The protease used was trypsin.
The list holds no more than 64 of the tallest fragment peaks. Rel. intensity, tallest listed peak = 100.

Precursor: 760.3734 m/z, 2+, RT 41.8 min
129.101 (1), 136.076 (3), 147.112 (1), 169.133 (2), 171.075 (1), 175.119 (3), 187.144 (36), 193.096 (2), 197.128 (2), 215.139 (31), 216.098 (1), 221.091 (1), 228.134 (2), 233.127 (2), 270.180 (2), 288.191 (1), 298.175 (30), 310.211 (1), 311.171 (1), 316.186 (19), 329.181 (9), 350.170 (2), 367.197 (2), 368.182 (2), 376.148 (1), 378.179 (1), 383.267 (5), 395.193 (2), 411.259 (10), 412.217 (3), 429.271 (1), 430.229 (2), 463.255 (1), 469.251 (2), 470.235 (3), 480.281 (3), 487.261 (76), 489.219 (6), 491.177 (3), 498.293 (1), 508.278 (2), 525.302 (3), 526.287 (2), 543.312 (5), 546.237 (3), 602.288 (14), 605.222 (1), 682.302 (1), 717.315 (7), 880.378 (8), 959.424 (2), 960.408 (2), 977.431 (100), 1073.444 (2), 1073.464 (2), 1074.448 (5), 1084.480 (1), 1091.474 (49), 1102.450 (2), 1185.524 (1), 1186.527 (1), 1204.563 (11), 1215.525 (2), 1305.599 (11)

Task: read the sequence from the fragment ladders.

The precursor is at m/z 760.3734, its charge is 2+, and its neutral mass is 1518.732 Da.

y ladder as read from the C-terminus, with water plus a proton (19.018) as the base:
y1 175.119: +156.101 = R
y? 487.261: +312.142 = an open gap
y? 602.288: +115.027 = D
y? 717.315: +115.027 = D
y? 880.378: +163.063 = Y
y? 977.431: +97.053 = P
y? 1091.474: +114.043 = N
y? 1204.563: +113.089 = L/I
y? 1305.599: +101.036 = T
How far from the last y ion to MH+? 214.14 = possibly L/I + T

b series, N-terminal residue first, counted from a proton (1.007):
b2 215.139: +214.132 = possibly L/I + T
b3 316.186: +101.047 = T
b4 429.271: +113.085 = L/I
b5 543.312: +114.041 = N

Partial sequence: {214.132}TLNPYDD{312.142}R. Read L as L or I.

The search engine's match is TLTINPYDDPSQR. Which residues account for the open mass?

214.132 Da is TL, whose residues add up to 214.132.
312.142 Da is PSQ, whose residues add up to 312.143.
Its calculated mass is 1518.731 Da, and the precursor gives 1518.732.

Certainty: 99%
Annotation: 175.119 (y1), 487.261 (y4), 602.288 (y5), 717.315 (y6), 880.378 (y7), 977.431 (y8), 489.219 (y8++), 1091.474 (y9), 546.237 (y9++), 1204.563 (y10), 1305.599 (y11), 215.139 (b2), 316.186 (b3), 429.271 (b4), 543.312 (b5), 469.251 (y4-H2O), 470.235 (y4-NH3), 959.424 (y8-H2O), 960.408 (y8-NH3), 1073.464 (y9-H2O), 1074.448 (y9-NH3), 197.128 (b2-H2O), 298.175 (b3-H2O), 411.259 (b4-H2O), 525.302 (b5-H2O), 526.287 (b5-NH3), 187.144 (a2), 288.191 (a3), 216.098 (int(SQ)), 228.134 (int(IN)), 311.171 (int(TIN-H2O)), 329.181 (int(TIN)), 376.148 (int(PYD)), 491.177 (int(PYDD)), 136.076 (immonium Y)